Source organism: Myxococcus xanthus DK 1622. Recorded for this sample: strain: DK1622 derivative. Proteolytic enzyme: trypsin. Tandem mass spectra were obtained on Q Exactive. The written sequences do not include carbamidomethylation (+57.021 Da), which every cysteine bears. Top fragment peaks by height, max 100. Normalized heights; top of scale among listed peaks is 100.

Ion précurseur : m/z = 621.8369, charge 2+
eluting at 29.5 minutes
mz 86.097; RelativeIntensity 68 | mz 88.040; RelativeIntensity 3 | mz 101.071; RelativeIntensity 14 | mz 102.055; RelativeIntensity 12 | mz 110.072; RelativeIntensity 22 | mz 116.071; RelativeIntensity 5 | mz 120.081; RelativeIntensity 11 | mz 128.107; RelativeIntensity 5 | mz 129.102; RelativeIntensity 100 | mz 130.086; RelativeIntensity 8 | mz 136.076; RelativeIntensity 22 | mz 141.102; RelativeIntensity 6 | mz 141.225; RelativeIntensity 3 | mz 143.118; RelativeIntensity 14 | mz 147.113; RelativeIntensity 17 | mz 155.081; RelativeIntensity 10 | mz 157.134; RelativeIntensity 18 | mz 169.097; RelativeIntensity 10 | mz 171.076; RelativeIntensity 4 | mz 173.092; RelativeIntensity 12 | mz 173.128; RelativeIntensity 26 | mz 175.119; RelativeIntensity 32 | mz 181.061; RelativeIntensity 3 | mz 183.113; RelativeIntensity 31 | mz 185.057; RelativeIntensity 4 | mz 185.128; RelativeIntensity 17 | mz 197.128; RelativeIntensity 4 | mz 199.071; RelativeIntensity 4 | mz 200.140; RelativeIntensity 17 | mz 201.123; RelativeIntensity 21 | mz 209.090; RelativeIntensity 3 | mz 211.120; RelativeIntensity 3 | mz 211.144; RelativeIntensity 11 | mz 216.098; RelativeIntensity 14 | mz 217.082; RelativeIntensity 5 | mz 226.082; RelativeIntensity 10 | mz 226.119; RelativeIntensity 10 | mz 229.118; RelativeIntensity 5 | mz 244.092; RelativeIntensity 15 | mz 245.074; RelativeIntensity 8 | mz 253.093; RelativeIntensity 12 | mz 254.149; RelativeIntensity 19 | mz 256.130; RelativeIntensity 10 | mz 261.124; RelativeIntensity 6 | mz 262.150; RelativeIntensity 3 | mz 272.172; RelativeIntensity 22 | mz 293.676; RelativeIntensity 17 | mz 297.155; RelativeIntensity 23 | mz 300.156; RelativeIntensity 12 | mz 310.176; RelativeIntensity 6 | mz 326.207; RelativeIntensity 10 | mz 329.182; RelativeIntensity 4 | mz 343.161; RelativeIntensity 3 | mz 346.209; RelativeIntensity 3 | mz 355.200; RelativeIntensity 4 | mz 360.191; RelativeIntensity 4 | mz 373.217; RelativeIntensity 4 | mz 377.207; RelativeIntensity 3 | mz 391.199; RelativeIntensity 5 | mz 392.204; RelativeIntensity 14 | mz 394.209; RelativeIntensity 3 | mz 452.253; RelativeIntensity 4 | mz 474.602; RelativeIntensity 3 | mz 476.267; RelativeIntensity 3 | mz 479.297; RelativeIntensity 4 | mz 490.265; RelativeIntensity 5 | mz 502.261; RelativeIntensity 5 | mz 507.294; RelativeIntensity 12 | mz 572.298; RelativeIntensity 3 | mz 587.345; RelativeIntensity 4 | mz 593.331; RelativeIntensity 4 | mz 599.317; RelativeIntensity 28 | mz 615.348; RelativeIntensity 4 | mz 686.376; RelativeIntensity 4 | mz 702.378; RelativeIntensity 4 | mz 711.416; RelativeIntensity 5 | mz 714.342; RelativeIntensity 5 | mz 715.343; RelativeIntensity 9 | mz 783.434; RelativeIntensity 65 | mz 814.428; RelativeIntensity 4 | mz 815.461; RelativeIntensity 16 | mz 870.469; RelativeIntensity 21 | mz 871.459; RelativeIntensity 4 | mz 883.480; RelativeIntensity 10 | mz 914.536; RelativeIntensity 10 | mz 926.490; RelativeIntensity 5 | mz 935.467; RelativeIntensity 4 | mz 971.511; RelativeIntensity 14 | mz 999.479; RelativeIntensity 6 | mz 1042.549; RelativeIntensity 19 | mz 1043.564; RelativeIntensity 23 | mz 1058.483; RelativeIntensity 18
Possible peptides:
1. VTATSPALTEPR: confident
Modifications: none
Elemental formula: C53H91N15O19
Theoretical neutral mass: 1241.6616 Da
Precursor error: -1.9 ppm
Intensity explained: 34%
Bonds covered: 9 of 11
From protein: Ompa-related protein (MXAN_6415, Q1CYI4)
Protein positions: 48-59
Organism: Myxococcus xanthus
Stretches of unproven order: A3-T4, T9-E10
Fragment annotation:
y1: 175.119
y2: 272.172
y4: 502.261
y5: 615.348
y6: 686.376
y7: 783.434
y8: 870.469
y10: 1042.549
y11^2: 572.298
b2: 201.123
b10: 971.511
b2-H2O: 183.113
b3-H2O: 254.149
b4-H2O: 355.200
a2: 173.128
int SPA: 256.130
immonium L/I: 86.097
immonium E: 102.055
Probably co-isolated: AKEVLDIQAGAK, 2+, precursor 621.86. Ions: y1 147.113, b2 200.140, b3 329.182, y4 346.209, y7 702.378, y8 815.461, y9 914.536